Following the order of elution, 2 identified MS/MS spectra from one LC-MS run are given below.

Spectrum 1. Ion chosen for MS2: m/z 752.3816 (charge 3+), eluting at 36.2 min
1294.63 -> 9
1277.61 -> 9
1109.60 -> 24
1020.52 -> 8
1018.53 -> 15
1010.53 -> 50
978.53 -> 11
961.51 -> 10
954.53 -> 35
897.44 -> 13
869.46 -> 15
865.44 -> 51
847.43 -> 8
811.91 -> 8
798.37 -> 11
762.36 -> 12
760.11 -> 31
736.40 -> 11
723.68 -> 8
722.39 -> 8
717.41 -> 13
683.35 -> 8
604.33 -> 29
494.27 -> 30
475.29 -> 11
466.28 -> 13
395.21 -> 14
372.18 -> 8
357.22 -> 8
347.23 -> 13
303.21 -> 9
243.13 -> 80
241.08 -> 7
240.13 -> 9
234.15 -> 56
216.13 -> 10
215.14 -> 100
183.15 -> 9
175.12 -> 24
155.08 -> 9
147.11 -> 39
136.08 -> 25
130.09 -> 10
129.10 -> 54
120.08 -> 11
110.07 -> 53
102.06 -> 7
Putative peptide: LEEKVEHLEEGPM(+15.99)IEQLSK via the M+1 peak (98%)
Fragment matches: 102.06 = Imm-E; 110.07 = Imm-H; 129.10 = y1-H2O; 130.09 = y1-NH3; 147.11 = y1; 155.08 = GP internal; 215.14 = a2; 216.13 = y2-H2O; 234.15 = y2; 243.13 = b2; 347.23 = y3; 357.22 = EKV internal; 372.18 = b3; 475.29 = y4; 494.27 = KVEH internal; 604.33 = y5; 717.41 = y6; 847.43 = b7-H2O; 865.44 = b7; 954.53 = y9-CH4SO; 961.51 = y8; 978.53 = b8; 1018.53 = y9

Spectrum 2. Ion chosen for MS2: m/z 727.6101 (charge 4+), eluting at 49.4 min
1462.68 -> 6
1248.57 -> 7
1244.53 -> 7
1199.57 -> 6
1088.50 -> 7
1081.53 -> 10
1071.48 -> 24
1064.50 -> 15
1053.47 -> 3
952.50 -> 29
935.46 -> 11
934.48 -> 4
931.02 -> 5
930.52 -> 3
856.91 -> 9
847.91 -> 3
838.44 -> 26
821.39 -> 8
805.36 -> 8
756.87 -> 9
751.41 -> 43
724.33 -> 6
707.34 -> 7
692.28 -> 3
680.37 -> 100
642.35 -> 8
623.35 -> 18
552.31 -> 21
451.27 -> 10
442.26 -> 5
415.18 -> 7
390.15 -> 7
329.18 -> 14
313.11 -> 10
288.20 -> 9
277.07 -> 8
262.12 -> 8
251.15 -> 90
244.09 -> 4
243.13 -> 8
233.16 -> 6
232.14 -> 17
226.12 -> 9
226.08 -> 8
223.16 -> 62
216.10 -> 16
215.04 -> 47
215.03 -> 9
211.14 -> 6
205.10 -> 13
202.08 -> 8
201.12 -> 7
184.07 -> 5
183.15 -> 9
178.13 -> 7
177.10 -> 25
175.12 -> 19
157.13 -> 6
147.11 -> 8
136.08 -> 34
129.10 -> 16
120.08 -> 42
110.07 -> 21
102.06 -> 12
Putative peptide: HLPSSDSM(+15.99)SLKVDVEALENSAGATYIR via the M+1 peak (99%)
Fragment matches: 102.06 = Imm-E; 110.07 = Imm-H; 136.08 = Imm-Y; 175.12 = y1; 183.15 = LP-CO internal; 184.07 = NS-H2O internal; 201.12 = SL internal; 202.08 = NS internal; 211.14 = LP internal; 216.10 = SAG internal; 223.16 = a2; 226.08 = EN-H2O internal; 243.13 = LE internal; 244.09 = EN internal; 251.15 = b2; 288.20 = y2; 415.18 = DVEA internal; 442.26 = KVDV internal; 451.27 = y3; 552.31 = y4; 623.35 = y5; 680.37 = y6; 707.34 = b13++; 724.33 = b7; 751.41 = y7; 756.87 = b14++; 821.39 = b15++; 838.44 = y8; 847.91 = b16-H2O++; 856.91 = b16++; 934.48 = y9-H2O; 935.46 = y9-NH3; 1053.47 = b10-H2O; 1064.50 = y10-NH3; 1071.48 = b10; 1081.53 = y10; 1199.57 = b11

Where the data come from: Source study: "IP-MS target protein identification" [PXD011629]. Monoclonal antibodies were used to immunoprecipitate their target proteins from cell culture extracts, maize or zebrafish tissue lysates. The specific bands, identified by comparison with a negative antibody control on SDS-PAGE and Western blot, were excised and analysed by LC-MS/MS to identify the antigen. Sample details: material: SDS-PAGE gel band of immunoprecipitate; treatment: immunoprecipitation with monoclonal antibody; extract: antibody pull-down, in-gel digest. Proteins were subjected to digestion with trypsin. For these spectra the fragmentation method was HCD.